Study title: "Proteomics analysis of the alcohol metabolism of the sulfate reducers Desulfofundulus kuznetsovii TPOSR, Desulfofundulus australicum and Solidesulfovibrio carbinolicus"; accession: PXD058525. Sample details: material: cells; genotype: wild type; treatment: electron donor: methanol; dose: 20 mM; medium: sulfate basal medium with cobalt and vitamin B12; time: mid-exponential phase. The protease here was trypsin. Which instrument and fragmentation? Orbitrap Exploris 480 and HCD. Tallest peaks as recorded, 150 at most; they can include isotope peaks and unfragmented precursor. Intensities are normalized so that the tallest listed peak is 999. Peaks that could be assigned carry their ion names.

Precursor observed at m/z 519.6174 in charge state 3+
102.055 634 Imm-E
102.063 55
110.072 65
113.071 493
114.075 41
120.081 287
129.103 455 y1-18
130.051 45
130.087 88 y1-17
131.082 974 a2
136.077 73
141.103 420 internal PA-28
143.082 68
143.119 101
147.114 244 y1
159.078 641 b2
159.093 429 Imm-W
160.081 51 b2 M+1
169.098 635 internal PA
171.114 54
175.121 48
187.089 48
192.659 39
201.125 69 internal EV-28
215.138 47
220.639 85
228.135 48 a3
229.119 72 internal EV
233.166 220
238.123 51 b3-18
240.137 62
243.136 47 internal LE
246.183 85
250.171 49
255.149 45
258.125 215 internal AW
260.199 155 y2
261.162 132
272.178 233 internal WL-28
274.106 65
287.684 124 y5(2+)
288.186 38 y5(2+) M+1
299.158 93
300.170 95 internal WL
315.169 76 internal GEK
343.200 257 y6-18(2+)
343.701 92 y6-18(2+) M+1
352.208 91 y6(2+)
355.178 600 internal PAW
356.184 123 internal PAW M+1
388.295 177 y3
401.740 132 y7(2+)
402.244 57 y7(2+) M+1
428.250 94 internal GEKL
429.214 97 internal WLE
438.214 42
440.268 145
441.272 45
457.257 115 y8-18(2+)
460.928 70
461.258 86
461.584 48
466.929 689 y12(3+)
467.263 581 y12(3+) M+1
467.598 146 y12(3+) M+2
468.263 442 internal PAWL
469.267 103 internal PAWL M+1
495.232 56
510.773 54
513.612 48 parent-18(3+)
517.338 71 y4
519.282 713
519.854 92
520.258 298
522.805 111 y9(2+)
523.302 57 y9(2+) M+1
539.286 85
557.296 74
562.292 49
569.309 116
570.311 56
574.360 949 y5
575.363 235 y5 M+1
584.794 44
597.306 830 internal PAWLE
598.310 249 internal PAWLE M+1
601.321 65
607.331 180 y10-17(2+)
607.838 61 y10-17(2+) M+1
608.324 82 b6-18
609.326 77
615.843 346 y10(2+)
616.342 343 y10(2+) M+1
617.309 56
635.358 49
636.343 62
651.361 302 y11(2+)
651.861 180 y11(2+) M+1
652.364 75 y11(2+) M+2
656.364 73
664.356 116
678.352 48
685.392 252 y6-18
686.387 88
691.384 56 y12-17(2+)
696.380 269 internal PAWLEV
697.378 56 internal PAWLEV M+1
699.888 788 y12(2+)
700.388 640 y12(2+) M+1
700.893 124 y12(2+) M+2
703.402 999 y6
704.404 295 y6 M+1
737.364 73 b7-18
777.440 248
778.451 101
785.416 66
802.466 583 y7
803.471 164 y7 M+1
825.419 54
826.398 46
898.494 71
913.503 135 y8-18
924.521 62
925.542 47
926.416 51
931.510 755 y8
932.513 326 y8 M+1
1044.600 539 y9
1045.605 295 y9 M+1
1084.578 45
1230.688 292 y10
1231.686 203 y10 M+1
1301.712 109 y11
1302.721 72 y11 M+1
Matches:
- GTPAWLEVEGEKLK, 99%
Modified residues: none | Explained intensity: 78% | Bond coverage: 12 of 13 | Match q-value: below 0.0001 | Measured neutral mass: 1555.830 Da | Order not shown by the fragments: G1-T2